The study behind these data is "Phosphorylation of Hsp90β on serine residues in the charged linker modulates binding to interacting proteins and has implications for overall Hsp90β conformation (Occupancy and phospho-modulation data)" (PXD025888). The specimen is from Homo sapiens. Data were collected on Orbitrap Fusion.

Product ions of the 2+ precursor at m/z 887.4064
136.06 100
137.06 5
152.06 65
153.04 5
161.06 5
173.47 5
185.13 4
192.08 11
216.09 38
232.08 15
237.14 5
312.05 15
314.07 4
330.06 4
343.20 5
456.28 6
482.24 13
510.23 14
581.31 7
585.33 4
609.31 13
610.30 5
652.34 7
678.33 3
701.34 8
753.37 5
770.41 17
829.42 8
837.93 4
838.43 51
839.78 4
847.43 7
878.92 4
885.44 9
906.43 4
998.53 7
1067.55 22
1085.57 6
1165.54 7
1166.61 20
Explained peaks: 185.13 is y1 +R[Label:13C(6)15N(4)], 343.20 is y3 +GT, 456.28 is y4 +L, 585.33 is y5 +E, 770.41 is y7 +GQ, 885.44 is y8 +D, 998.53 is y9 +L, 1165.54 is y10 +S[Phospho], 701.34 is y12^2+ +HV, 510.23 is b5, 609.31 is b6 +V, 753.37 is y7-17, 1067.55 is y10-98, 1166.61 is y11-98, 652.34 is y12-98^2+, 678.33 is b7-98, 906.43 is b9-98, 482.24 is b10-98^2+, 581.31 is a6, 838.43 is p-98^2+, 878.92 is p-17^2+, 237.14 is internal HV, 610.30 is b6 M+1
First choice: GLSDHVS[Phospho]LDGQELGTR[Label:13C(6)15N(4)]
Probability correct: 99%
Modified residues: phosphorylation on S7 and a heavy SILAC label on R16; Monoisotopic mass: 1772.7970 Da; Protein match: SH3 domain-binding protein 5-like (SH3BP5L, Q7L8J4); Neutral mass: 1772.798 Da; Stretches of unproven order: G1-D4, G10-Q11, G14-T15